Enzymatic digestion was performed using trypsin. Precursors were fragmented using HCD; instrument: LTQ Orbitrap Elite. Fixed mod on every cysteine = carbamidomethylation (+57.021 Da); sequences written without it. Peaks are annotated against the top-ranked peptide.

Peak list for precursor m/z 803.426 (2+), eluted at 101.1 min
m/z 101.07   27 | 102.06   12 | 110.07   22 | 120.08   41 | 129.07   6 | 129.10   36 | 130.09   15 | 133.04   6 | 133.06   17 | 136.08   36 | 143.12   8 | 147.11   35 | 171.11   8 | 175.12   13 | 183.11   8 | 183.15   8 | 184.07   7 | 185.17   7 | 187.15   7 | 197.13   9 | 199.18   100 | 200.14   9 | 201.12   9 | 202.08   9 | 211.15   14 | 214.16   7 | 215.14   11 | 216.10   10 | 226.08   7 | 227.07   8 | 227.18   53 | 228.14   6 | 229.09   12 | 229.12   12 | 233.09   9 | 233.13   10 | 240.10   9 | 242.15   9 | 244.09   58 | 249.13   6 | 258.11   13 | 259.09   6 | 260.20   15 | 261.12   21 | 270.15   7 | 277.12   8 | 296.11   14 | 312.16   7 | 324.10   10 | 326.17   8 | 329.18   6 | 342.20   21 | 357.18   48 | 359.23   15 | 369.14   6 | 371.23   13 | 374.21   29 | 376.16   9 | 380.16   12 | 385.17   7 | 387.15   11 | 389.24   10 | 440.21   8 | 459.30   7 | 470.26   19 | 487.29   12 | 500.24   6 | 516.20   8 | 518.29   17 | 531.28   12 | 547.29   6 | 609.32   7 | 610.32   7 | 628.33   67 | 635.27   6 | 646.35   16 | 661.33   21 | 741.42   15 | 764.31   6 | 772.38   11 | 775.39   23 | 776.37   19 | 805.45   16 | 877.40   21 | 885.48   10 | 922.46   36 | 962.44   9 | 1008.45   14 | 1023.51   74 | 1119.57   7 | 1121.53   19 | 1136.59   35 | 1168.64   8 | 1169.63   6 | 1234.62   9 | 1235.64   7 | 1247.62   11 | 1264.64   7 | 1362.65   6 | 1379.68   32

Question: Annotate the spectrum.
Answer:
147.11,y1 +K
260.20,y2 +I
389.24,y3 +E
518.29,y4 +E
646.35,y5 +Q
775.39,y6 +E
922.46,y7 +F
1023.51,y8 +T
1136.59,y9 +L
1379.68,y11 +DQ
227.18,b2 +IL
342.20,b3 +D
470.26,b4 +Q
129.10,y1-H2O
130.09,y1-NH3
371.23,y3-H2O
628.33,y5-H2O
1119.57,y9-NH3
1247.62,y10-NH3
1362.65,y11-NH3
199.18,a2
187.15,LT-CO internal
197.13,LT-H2O internal
201.12,LD-CO internal
214.16,QL-CO internal
215.14,LT internal
216.10,DQ-CO internal
229.12,LD internal
240.10,EQ-H2O internal
242.15,QL internal
244.09,DQ internal
249.13,TF internal
258.11,EQ internal
259.09,EE internal
277.12,FE internal
357.18,LDQ internal
369.14,EQE-H2O internal
387.15,EQE internal
500.24,QEEI internal
516.20,EQEE internal
101.07,Q immonium
102.06,E immonium
120.08,F immonium

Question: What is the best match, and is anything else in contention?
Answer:
#1 ILDQLTFEQEEIK (very high)